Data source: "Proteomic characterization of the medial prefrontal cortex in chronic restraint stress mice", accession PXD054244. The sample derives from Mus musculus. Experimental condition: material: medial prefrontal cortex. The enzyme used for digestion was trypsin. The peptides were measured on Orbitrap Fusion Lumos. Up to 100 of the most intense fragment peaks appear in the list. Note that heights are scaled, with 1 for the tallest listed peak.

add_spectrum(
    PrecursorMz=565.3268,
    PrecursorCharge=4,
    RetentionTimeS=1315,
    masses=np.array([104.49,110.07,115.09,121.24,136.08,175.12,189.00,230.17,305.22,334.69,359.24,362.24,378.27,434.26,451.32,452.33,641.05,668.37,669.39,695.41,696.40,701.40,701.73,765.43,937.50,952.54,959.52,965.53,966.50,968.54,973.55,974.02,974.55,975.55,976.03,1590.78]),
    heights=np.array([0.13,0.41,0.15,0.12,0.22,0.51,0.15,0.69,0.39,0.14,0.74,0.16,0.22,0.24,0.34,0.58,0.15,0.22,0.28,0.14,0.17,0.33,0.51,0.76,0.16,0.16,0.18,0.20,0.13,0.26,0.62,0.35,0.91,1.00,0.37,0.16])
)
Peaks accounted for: 175.12 is y(1) +R | 359.24 is y(3) +LA | 668.37 is y(6) +PPD | 334.69 is y(6)++ | 765.43 is y(7) +P | 669.39 is b(7)++ | 695.41 is b(14)+++ | 305.22 is tag ion
Best candidate: [TMTpro]-K[TMTpro]TPEEGSRPPPDLAR (strong)
Modifications: a TMTpro tag on the N-terminus and a TMTpro tag on K1
Molecular formula: C86[13C]14H166N24[15N]4O30
Calculated mass: 2257.2676 Da
Precursor error: +4.7 ppm
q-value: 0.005
Order not fixed by the main ion series: K1-S7, P10-D12, L13-A14